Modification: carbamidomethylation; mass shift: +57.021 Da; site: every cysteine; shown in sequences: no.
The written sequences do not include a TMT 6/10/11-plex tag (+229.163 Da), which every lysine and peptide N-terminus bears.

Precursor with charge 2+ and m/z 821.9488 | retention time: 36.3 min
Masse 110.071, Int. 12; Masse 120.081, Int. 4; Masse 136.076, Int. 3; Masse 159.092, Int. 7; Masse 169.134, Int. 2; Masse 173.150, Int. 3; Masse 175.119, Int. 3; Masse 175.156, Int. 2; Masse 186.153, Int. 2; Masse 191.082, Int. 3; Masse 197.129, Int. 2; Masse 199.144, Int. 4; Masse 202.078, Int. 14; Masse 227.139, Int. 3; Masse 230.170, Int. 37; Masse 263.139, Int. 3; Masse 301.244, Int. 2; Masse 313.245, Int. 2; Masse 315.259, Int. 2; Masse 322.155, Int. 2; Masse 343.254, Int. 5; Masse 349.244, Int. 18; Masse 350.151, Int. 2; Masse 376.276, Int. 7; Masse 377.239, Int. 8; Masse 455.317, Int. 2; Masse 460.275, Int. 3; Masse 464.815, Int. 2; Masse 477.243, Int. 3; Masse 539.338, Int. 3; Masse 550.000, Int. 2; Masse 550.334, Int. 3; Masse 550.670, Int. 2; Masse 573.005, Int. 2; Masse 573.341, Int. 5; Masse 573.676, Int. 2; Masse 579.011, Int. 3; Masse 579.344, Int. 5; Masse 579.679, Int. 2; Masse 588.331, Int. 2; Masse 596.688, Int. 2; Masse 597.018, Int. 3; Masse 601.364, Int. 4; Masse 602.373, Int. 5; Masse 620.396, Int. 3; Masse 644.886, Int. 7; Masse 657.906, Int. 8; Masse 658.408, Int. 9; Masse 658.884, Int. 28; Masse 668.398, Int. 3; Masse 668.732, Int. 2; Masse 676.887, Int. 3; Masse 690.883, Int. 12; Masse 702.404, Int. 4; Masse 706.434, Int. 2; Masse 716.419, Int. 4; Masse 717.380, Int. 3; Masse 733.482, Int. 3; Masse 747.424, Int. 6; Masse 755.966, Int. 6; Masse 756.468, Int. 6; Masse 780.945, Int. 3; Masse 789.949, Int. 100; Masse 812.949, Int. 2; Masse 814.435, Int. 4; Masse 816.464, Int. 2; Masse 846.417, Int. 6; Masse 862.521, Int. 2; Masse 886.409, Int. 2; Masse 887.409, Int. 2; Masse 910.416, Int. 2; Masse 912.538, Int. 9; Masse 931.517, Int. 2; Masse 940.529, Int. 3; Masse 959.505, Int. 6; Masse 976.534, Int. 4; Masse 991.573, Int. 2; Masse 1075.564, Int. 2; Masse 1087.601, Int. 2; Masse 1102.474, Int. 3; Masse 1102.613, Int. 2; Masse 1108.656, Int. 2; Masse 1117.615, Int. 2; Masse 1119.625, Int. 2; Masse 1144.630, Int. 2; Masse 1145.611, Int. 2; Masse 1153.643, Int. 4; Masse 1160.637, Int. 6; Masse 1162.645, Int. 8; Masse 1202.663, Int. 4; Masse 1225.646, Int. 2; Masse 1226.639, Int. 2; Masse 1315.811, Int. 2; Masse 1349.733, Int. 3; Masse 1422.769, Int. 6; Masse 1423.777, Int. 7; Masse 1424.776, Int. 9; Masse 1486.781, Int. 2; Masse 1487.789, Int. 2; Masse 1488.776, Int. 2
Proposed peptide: FM[+15.9949]QEELKPF, fairly confident
Modifications: oxidation on M2 | Monoisotopic mass: 1641.8842 Da | Explained intensity: 41% | From protein: Alpha/beta hydrolase (EU348_07120, A0A411DL30) | Location: 139-147 | Precursor neutral mass: 1641.883 Da | Termini: one end was not made by the enzyme | Order not fixed by the main ion series: P8-F9
Marked peaks: imm F 120.081, whole tag 230.170, y2 263.139, a1 349.244, b1 377.239, b2-CH4SO 460.275, b3-CH4SO 588.331, y3 620.396, b7^2 690.883, b4-CH4SO 717.380, y4 733.482, prec-CH4SO^2 789.949, prec-H2O^2 812.949, b5-CH4SO 846.417, y5 862.521, b5 910.416, b6-CH4SO 959.505, y6 991.573, y7 1119.625, y8-CH4SO 1202.663

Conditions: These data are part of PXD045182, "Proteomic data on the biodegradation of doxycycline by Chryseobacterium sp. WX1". Taxon: Chryseobacterium sp. P567. For digestion, trypsin was used. Instrument = Orbitrap Exploris 480; fragmentation = HCD.